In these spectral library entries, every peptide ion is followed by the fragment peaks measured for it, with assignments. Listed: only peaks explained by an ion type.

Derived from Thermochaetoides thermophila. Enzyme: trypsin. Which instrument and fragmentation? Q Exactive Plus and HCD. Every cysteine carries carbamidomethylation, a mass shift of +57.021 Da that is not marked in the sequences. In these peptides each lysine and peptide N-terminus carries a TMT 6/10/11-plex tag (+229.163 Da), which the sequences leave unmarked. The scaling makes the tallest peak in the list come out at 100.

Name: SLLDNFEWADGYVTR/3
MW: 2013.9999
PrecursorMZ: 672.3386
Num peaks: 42
102.055 5 E immonium
120.081 67 F immonium
136.075 4 Y immonium
159.091 75 W immonium
175.119 12 y1
230.077 5 internal DN
230.128 3 internal WA-CO
230.170 5 tag ion
258.123 2 internal WA
259.139 6 y2-NH3
276.166 7 y2
277.117 4 internal FE
317.201 6 b1
336.118 4 internal DGY
358.207 3 y3-NH3
375.234 9 y3
402.291 3 a2
430.285 27 b2
475.721 5 y8-NH3 2+
515.374 3 a3
538.298 6 y4
543.369 32 b3
595.319 75 y5
658.397 63 b4
692.339 3 y6-H2O
693.323 2 y6-NH3
710.346 63 y6
744.446 7 a5
754.429 3 b5-H2O
755.411 3 b5-NH3
763.373 3 y7-H2O
772.439 100 b5
781.383 73 y7
891.513 12 a6
919.508 27 b6
950.443 2 y8-NH3
967.462 61 y8
1020.555 9 a7
1031.525 7 b7-NH3
1048.550 54 b7
1078.494 5 y9-H2O
1096.504 15 y9
ID confidence: 99%

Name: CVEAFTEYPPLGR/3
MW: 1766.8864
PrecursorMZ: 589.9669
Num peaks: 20
102.055 7 E immonium
120.080 37 F immonium
136.075 39 Y immonium
175.119 95 y1
230.170 14 tag ion
270.168 24 y5 2+
390.200 8 b1
442.277 35 y4
489.268 12 b2
522.300 9 y5-NH3
539.329 100 y5
618.311 46 b3
689.348 75 b4
702.392 39 y6
831.435 18 y7
836.416 28 b5
919.454 16 b6-H2O
932.484 15 y8
937.463 12 b6
1066.506 21 b7
ID confidence: 99%